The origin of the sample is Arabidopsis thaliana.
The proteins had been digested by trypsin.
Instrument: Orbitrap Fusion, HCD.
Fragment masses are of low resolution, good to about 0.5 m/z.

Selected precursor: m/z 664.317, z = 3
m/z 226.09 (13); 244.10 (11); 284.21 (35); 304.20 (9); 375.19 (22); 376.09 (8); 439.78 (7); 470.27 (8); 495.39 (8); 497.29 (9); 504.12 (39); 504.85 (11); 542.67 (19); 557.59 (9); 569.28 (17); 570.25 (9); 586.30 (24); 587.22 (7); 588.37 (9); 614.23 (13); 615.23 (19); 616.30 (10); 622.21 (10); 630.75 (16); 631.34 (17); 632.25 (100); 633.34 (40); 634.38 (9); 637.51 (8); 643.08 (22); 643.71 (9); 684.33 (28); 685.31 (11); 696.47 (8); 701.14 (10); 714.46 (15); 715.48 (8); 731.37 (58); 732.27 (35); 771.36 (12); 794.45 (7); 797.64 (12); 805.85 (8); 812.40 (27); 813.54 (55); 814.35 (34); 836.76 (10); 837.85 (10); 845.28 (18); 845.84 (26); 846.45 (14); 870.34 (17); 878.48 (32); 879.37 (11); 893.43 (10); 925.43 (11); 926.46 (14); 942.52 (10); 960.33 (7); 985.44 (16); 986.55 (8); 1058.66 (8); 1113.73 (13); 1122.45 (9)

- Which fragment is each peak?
  304.20 is y2 +ER, 375.19 is y3 +A, 504.12 is y4 +E, 632.25 is y5 +Q, 731.37 is y6 +V, 878.48 is y7 +M[Oxidation], 439.78 is y7 2+, 845.84 is y14 2+, 771.36 is b7, 870.34 is b8 +V, 985.44 is b9 +D, 630.75 is b11 2+ +QM[Oxidation], 615.23 is y5-NH3, 284.21 is b3-H2O, 376.09 is y3 iso1, 616.30 is y5-NH3 iso1, 633.34 is y5 iso1, 732.27 is y6 iso1, 879.37 is y7 iso1, 986.55 is b9 iso1

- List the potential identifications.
  STLPKDEVDQM[Oxidation]VQEAER [0.99]

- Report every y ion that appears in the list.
  y2, y3, y4, y5, y6, y7 and y14.

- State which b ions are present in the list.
  b7, b8, b9 and b11.

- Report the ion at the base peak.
  m/z: 632.25 | Ion: y5 | Description: the last 5 residues (QEAER), charge 1+